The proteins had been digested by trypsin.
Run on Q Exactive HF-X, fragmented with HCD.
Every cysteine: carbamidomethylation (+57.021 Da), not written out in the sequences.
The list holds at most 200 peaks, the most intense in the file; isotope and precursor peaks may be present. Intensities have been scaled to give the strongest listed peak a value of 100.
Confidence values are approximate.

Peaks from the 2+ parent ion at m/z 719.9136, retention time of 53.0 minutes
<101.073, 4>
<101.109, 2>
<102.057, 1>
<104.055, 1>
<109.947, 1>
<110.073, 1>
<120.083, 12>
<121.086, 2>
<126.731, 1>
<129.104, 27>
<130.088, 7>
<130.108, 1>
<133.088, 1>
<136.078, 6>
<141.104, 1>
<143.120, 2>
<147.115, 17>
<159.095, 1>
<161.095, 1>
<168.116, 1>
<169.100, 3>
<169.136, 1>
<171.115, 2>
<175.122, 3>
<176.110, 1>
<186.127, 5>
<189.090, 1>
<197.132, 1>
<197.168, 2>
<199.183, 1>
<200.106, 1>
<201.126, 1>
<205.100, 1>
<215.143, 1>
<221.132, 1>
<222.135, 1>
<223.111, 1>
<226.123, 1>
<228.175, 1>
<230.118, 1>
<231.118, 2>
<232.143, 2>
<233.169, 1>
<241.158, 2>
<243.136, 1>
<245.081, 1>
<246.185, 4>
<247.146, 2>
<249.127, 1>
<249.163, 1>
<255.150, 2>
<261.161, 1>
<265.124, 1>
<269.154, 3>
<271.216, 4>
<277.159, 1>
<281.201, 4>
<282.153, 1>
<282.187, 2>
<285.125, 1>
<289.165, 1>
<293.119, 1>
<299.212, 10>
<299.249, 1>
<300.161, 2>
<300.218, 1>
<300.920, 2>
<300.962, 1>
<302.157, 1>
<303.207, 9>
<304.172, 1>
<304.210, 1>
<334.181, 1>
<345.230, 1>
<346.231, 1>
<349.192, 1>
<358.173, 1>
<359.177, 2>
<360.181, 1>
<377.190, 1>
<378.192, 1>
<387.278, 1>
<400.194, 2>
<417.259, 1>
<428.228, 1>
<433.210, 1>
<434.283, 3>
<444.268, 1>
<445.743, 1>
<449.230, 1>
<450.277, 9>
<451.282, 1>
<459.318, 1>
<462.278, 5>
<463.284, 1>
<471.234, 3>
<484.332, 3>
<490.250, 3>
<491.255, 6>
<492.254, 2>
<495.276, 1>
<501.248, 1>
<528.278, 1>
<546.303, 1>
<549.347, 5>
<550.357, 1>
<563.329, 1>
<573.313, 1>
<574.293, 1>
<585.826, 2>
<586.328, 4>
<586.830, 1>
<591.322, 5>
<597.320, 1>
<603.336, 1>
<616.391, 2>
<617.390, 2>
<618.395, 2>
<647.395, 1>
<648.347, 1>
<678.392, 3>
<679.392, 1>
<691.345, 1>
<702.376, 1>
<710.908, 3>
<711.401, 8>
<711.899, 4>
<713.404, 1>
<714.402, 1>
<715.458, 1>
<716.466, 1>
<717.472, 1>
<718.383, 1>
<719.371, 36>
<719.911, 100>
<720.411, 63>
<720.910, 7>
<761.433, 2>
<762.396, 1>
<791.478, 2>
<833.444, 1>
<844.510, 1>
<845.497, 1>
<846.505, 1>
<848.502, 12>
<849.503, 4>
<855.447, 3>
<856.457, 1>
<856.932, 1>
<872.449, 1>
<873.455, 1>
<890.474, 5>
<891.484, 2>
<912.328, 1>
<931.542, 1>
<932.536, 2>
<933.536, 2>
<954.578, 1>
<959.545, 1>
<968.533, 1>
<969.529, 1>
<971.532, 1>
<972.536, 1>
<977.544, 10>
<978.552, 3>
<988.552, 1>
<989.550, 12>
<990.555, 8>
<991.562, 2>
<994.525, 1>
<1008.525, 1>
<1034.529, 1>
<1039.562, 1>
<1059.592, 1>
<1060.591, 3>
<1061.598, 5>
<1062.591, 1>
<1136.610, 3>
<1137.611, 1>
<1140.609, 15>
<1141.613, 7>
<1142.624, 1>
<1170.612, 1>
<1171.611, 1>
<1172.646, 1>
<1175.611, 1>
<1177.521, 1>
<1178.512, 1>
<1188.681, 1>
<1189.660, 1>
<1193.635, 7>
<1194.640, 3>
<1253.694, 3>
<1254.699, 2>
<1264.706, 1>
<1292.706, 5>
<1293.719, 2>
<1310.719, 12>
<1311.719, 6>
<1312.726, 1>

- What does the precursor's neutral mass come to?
  Take the m/z, subtract 1.00728, multiply what remains by 2, and you get 1437.813 Da.

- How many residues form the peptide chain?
  It has 13 residues.

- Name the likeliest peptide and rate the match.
  KGIYEGLEVFGVK [almost certain, 99%]

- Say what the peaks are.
  a1: 101.109
immonium E: 102.057
immonium F: 120.083
immonium F isotope: 121.086
y1-H2O: 129.104
y1-NH3: 130.088
y1-H2O isotope: 130.108
immonium Y: 136.078
internal GI-CO: 143.120
y1: 147.115
b2-H2O: 168.116
b2-NH3: 169.100
internal GI: 171.115
b2: 186.127
internal FG: 205.100
internal LE-CO: 215.143
y2-H2O: 228.175
internal LE: 243.136
y2: 246.185
internal VF: 247.146
internal IY-CO: 249.163
internal YE-CO: 265.124
a3: 271.216
internal IY: 277.159
b3-H2O: 281.201
b3-NH3: 282.187
internal YE: 293.119
b3: 299.212
internal EGL: 300.161
b3 isotope: 300.218
y3: 303.207
internal VFG: 304.172
y3 isotope: 304.210
internal GIY: 334.181
a4: 434.283
b4-H2O: 444.268
b8 2+: 445.743
y4: 450.277
y4 isotope: 451.282
b4: 462.278
b4 isotope: 463.284
b9 2+: 495.276
y5: 549.347
a5: 563.329
b5-H2O: 573.313
b5-NH3: 574.293
b5: 591.322
b11 2+: 597.320
b6: 648.347
y6: 678.392
y6 isotope: 679.392
prec-H2O 2+: 710.908
prec-NH3 2+: 711.401
prec-NH3 2+ isotope: 711.899
prec 2+: 719.911
prec 2+ isotope: 720.411
prec 2+ 2nd isotope: 720.910
b7: 761.433
y7: 791.478
y8: 848.502
y8 isotope: 849.503
b8-NH3: 873.455
b8: 890.474
b8 isotope: 891.484
b9-H2O: 971.532
b9-H2O isotope: 972.536
y9: 977.544
y9 isotope: 978.552
b9: 989.550
b9 isotope: 990.555
b9 2nd isotope: 991.562
b10: 1136.610
b10 isotope: 1137.611
y10: 1140.609
y10 isotope: 1141.613
y10 2nd isotope: 1142.624
b11: 1193.635
b11 isotope: 1194.640
y11: 1253.694
y11 isotope: 1254.699
a12: 1264.706
b12: 1292.706
b12 isotope: 1293.719
y12: 1310.719
y12 isotope: 1311.719
y12 2nd isotope: 1312.726